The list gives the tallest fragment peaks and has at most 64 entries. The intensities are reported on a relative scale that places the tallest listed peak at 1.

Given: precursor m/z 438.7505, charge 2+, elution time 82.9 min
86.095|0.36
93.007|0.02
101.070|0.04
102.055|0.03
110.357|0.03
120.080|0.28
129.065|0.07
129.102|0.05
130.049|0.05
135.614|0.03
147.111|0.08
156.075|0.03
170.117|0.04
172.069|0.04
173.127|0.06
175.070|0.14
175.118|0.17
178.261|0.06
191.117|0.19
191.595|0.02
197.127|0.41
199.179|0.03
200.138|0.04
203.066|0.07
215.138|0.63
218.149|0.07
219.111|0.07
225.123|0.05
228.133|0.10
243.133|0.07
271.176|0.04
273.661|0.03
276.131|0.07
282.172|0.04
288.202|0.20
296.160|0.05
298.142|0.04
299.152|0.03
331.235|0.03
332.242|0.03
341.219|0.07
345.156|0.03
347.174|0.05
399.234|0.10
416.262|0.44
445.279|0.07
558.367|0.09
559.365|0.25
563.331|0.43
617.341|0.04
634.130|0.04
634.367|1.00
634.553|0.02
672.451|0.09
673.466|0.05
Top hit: EIAFQLR (0.98)
PTMs: none
Chemical formula: C40H65N11O11
Monoisotopic mass: 875.4865 Da
Mass error: -0.1 ppm
Matched intensity: 64%
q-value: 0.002
Measured neutral mass: 875.486 Da
Order taken from the database: E1-I2
Labelled peaks:
86.095|0.36 Imm-L/I
93.007|0.02 ?
101.070|0.04 Imm-Q
102.055|0.03 a1
110.357|0.03 ?
120.080|0.28 Imm-F
129.065|0.07 ?
129.102|0.05 ?
130.049|0.05 ?
135.614|0.03 ?
147.111|0.08 ?
156.075|0.03 ?
170.117|0.04 ?
172.069|0.04 ?
173.127|0.06 ?
175.070|0.14 ?
175.118|0.17 y1
178.261|0.06 ?
191.117|0.19 internal AF-CO
191.595|0.02 ?
197.127|0.41 ?
199.179|0.03 ?
200.138|0.04 ?
203.066|0.07 ?
215.138|0.63 a2
218.149|0.07 ?
219.111|0.07 internal AF
225.123|0.05 b2-H2O
228.133|0.10 ?
243.133|0.07 b2
271.176|0.04 y2-NH3
273.661|0.03 ?
276.131|0.07 ?
282.172|0.04 y4++
288.202|0.20 y2
296.160|0.05 b3-H2O
298.142|0.04 ?
299.152|0.03 ?
331.235|0.03 ?
332.242|0.03 ?
341.219|0.07 ?
345.156|0.03 ?
347.174|0.05 internal AFQ
399.234|0.10 y3-NH3
416.262|0.44 y3
445.279|0.07 ?
558.367|0.09 ?
559.365|0.25 ?
563.331|0.43 y4
617.341|0.04 y5-NH3
634.130|0.04 ?
634.367|1.00 y5
634.553|0.02 ?
672.451|0.09 ?
673.466|0.05 ?

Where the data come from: Recorded for this sample: organism: Saccharomyces cerevisiae. Peptides were generated by digestion with trypsin. Fragmentation used: HCD.